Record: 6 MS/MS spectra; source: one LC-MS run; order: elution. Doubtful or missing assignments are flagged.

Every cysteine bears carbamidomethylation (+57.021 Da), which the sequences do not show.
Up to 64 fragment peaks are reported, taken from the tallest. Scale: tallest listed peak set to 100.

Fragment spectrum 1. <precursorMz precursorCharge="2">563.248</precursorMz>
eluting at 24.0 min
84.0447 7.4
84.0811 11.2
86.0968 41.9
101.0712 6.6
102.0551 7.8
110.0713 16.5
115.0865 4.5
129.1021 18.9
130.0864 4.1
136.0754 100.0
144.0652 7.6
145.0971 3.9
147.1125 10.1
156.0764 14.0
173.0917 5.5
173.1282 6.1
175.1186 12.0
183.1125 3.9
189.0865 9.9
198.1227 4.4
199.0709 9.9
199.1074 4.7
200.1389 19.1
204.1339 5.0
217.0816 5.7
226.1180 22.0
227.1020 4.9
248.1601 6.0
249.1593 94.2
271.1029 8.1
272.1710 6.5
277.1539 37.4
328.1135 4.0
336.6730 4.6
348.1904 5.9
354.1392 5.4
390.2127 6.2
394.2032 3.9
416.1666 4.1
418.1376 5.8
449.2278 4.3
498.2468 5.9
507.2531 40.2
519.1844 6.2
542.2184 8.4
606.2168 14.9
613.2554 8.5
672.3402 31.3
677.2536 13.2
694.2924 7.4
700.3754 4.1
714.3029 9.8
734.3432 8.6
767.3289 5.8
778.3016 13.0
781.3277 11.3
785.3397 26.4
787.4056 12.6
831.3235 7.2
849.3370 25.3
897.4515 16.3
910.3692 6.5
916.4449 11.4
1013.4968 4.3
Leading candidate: YLATASTM(+15.99)DH
Estimated confidence: 99%
Theoretical neutral mass: 1124.4808 Da | Explained intensity: 56% | Backbone bonds with an ion: 8 of 9 | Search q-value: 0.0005 | Protein match: Myelin basic protein (Mbp, P04370)
Peak annotations: 86.0968 is immonium L/I | 110.0713 is immonium H | 136.0754 is immonium Y | 145.0971 is int AT-CO | 156.0764 is y(1) | 173.0917 is int AT | 189.0865 is int ST | 249.1593 is a(2) | 271.1029 is y(2) | 277.1539 is b(2) | 348.1904 is b(3) | 354.1392 is y(3)-CH4SO | 416.1666 is y(8)-H2O++ | 418.1376 is y(3) | 519.1844 is y(4) | 542.2184 is y(5)-CH4SO | 606.2168 is y(5) | 613.2554 is y(6)-CH4SO | 677.2536 is y(6) | 714.3029 is y(7)-CH4SO | 778.3016 is y(7) | 785.3397 is y(8)-CH4SO | 831.3235 is y(8)-H2O | 849.3370 is y(8)

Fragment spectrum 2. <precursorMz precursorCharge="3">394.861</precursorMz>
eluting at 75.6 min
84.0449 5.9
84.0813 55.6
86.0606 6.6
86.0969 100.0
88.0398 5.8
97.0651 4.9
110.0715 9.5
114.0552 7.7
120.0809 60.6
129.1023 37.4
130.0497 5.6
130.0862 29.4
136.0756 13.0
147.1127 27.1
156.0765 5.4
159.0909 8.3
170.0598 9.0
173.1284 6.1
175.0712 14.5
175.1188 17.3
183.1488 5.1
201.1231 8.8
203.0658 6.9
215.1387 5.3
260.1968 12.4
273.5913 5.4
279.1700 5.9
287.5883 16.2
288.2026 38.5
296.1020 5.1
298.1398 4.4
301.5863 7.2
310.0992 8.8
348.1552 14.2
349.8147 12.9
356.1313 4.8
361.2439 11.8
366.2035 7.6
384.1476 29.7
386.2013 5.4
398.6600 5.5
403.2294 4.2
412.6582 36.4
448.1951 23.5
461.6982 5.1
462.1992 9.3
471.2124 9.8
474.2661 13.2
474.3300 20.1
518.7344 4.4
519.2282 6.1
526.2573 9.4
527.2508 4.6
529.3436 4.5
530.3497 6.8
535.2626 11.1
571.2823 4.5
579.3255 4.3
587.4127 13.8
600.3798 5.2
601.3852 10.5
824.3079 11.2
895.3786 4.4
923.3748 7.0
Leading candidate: SSENFDELLK isolated at M+1
Estimated confidence: 50%
Peak annotations: 84.0449 is immonium E-H2O | 84.0813 is immonium K-NH3 | 86.0969 is immonium L/I | 88.0398 is immonium D | 120.0809 is immonium F | 129.1023 is y(1)-H2O | 130.0862 is y(1)-NH3 | 147.1127 is y(1) | 175.0712 is b(2) | 260.1968 is y(2)

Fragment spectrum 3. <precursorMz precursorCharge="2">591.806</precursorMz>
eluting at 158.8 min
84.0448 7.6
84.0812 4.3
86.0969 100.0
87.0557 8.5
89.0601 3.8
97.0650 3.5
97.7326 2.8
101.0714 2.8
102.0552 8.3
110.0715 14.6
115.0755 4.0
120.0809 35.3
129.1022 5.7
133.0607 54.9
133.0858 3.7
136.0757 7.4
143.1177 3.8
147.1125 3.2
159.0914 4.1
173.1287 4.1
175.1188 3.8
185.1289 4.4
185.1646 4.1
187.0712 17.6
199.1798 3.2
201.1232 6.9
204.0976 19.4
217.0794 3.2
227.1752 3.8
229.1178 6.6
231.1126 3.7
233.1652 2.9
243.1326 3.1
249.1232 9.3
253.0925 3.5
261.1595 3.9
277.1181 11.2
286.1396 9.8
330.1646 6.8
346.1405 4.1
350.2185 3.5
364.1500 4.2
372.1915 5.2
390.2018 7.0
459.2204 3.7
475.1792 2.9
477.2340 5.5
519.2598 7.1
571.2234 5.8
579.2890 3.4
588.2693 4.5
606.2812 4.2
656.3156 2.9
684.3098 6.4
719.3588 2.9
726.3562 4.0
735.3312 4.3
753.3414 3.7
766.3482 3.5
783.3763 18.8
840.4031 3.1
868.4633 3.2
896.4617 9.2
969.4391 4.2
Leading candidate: EFIFSELLAN
Estimated confidence: 98%
Theoretical neutral mass: 1181.5968 Da | Explained intensity: 64% | Backbone bonds with an ion: 5 of 9 | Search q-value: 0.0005 | Protein match: Dynamin-1 (Dnm1, P39053)
Peak annotations: 84.0448 is immonium E-H2O | 86.0969 is immonium L/I | 87.0557 is immonium N | 102.0552 is a(1) | 120.0809 is immonium F | 133.0607 is y(1) | 185.1289 is int LA | 187.0712 is y(2)-NH3 | 199.1798 is int LL-CO | 204.0976 is y(2) | 217.0794 is int SE | 227.1752 is int LL | 233.1652 is int FI-CO | 243.1326 is int EL | 249.1232 is a(2) | 261.1595 is int FI | 277.1181 is b(2) | 330.1646 is int SEL | 346.1405 is int FSE-H2O | 364.1500 is int FSE | 372.1915 is b(3)-H2O | 390.2018 is b(3) | 477.2340 is int IFSE | 519.2598 is b(4)-H2O | 735.3312 is b(6)-H2O | 753.3414 is b(6)

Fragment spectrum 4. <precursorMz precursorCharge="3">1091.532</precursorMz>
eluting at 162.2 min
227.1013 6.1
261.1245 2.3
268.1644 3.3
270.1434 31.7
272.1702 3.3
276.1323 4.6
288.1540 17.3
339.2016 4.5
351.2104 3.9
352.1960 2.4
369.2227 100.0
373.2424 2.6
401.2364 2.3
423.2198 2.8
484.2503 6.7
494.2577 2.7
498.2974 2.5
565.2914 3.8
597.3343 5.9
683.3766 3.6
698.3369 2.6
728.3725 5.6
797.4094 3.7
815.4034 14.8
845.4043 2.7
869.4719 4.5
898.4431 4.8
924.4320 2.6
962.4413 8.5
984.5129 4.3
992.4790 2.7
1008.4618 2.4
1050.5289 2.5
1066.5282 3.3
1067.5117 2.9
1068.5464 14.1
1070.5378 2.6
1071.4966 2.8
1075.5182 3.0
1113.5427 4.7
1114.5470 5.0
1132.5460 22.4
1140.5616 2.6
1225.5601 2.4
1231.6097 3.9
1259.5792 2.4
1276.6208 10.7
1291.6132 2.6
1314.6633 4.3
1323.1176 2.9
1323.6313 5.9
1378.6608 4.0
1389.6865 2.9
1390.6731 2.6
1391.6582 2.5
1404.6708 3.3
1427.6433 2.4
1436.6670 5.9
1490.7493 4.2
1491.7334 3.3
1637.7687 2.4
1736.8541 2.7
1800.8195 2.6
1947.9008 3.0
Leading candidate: SSLLPEPVAATEEFYM(+15.99)TIYEDSVANHLTK isolated at M+1
Estimated confidence: 99%
Theoretical neutral mass: 3270.5642 Da | Explained intensity: 33% | Backbone bonds with an ion: 14 of 28 | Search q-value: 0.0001 | Protein match: Diacylglycerol kinase eta (Dgkh, D3YXJ0)
Peak annotations: 268.1644 is int PVA | 270.1434 is b(3)-H2O | 288.1540 is b(3) | 339.2016 is int PVAA | 352.1960 is int HLT | 373.2424 is a(4) | 401.2364 is b(4) | 423.2198 is int PEPV | 484.2503 is y(9)-NH3++ | 494.2577 is int PEPVA | 498.2974 is b(5) | 565.2914 is int PEPVAA | 683.3766 is y(6) | 869.4719 is y(8) | 984.5129 is y(9) | 1113.5427 is y(10) | 1114.5470 is y(10) iso1 | 1259.5792 is y(11)-NH3 | 1276.6208 is y(11) | 1323.1176 is y(23)++ | 1389.6865 is y(12) | 1427.6433 is y(25)-NH3++ | 1490.7493 is y(13) | 1637.7687 is y(14) | 1800.8195 is y(15) | 1947.9008 is y(16)

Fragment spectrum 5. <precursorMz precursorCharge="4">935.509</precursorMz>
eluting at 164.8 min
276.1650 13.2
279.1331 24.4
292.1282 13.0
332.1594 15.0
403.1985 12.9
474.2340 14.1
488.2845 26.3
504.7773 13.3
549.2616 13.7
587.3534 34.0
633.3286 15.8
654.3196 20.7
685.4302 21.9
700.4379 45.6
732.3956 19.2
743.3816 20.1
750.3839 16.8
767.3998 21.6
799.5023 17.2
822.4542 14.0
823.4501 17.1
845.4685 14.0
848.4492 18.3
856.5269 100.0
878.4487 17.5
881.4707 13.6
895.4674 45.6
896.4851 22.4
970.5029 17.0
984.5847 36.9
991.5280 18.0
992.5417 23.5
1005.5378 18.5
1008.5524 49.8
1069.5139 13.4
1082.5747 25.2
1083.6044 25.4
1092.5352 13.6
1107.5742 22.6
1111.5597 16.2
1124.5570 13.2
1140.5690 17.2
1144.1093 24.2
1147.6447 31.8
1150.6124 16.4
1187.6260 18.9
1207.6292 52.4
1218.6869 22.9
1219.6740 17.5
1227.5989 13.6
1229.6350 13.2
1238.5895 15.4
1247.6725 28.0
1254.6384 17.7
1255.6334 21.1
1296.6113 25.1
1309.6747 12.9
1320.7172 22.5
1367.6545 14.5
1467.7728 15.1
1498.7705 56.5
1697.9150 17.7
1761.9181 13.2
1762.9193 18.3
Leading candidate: WPQELLQLLGSVSPNSVKPEM(+15.99)VAAYQGVLVELAR isolated at M+1
Estimated confidence: 90%
Theoretical neutral mass: 3736.9862 Da | Explained intensity: 45% | Backbone bonds with an ion: 15 of 33 | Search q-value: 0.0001 | Protein match: Neurochondrin (Ncdn, Q9Z0E0)
Peak annotations: 292.1282 is int YQ | 488.2845 is y(4) | 587.3534 is y(5) | 654.3196 is b(5) | 700.4379 is y(6) | 750.3839 is b(6)-NH3 | 767.3998 is b(6) | 799.5023 is y(7) | 856.5269 is y(8) | 878.4487 is b(7)-NH3 | 881.4707 is y(16)++ | 895.4674 is b(7) | 984.5847 is y(9) | 991.5280 is b(8)-NH3 | 1008.5524 is b(8) | 1144.1093 is y(21)++ | 1147.6447 is y(10) | 1187.6260 is y(22)++ | 1218.6869 is y(11) | 1247.6725 is b(11)-H2O | 1697.9150 is y(16)-CH4SO | 1761.9181 is y(16) | 1762.9193 is y(16) iso1

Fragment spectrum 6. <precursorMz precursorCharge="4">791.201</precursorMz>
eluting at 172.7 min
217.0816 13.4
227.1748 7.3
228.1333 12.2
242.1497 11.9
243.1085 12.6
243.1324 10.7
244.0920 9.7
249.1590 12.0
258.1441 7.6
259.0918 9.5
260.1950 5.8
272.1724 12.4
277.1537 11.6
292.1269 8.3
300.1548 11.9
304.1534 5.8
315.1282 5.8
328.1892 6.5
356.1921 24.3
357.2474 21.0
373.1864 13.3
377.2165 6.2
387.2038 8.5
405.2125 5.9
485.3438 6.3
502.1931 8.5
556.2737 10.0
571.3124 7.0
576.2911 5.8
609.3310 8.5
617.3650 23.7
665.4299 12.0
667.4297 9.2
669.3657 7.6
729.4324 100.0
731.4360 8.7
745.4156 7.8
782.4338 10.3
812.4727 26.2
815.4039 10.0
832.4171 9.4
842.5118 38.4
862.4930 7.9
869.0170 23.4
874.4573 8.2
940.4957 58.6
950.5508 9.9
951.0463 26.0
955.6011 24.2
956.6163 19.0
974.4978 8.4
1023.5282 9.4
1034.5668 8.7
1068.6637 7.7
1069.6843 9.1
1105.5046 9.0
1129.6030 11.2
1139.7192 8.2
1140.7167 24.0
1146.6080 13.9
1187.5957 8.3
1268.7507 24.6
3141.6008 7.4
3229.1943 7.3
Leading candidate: LVLSGFLASEEIYINQLEALLLPM(+15.99)KPLK isolated at M+3
Estimated confidence: 99%
Theoretical neutral mass: 3157.7712 Da | Explained intensity: 51% | Backbone bonds with an ion: 14 of 27 | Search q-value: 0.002 | Protein match: Active breakpoint cluster region-related protein (Abr, Q5SSL4)
Peak annotations: 258.1441 is int LSG | 260.1950 is y(2) | 292.1269 is int SGF | 356.1921 is int INQ | 357.2474 is y(3) | 373.1864 is int PM(+15.99)K | 405.2125 is int LSGF | 485.3438 is y(4) | 617.3650 is b(6) | 665.4299 is y(6)-CH4SO | 729.4324 is y(6) | 812.4727 is y(14)++ | 842.5118 is y(7) | 869.0170 is y(15)++ | 950.5508 is y(16)++ | 951.0463 is y(16)++ iso1 | 955.6011 is y(8) | 1068.6637 is y(9) | 1139.7192 is y(10) | 1140.7167 is y(10) iso1 | 1146.6080 is b(11) | 1268.7507 is y(11)

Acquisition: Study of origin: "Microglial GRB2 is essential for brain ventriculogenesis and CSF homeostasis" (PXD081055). This sample is of Mus musculus origin. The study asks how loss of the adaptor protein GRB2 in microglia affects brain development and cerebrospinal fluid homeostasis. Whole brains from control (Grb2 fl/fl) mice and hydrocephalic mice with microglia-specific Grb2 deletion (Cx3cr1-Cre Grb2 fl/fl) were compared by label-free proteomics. Sample conditions: material: whole brain; genotype: wild type (Grb2 fl/fl control). Cleaved with trypsin. Instrument = Q Exactive Plus; fragmentation = HCD.